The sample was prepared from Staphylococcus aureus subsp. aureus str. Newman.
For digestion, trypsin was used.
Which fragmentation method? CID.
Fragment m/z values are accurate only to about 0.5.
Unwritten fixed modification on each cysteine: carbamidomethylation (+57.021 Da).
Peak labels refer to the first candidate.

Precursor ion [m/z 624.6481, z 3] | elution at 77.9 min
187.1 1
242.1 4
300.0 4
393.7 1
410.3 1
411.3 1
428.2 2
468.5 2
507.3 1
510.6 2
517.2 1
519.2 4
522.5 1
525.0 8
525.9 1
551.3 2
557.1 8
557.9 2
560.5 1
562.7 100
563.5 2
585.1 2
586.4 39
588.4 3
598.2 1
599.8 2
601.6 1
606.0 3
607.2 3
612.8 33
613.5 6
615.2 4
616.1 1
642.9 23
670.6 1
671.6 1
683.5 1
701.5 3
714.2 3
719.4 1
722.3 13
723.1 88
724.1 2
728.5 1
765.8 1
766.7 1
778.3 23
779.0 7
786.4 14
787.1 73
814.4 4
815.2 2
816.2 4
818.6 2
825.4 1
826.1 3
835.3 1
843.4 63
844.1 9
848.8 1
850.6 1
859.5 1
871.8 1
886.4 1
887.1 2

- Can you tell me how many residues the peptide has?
  Number of residues: 16.

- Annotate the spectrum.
  613.5  y4
586.4  y10++
642.9  y11++ +I
723.1  y12++ +C
787.1  y13++ +Q
525.0  y13+++
843.4  y14++ +L
562.7  y14+++
606.0  y15+++ +E
428.2  b4
588.4  b5 +C
701.5  b6 +I
557.1  y14-H2O+++ or y14-NH3+++
778.3  y13-H2O++ or y13-NH3++

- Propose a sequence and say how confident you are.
  GELQCIGATTLDEYR(+10.01)K(+8.01) (prob. 99%)

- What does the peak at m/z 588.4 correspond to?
  m/z 588.4 is identified as b5, representing the first 5 residues (GELQC), charge 1+.

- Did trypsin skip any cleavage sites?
  No.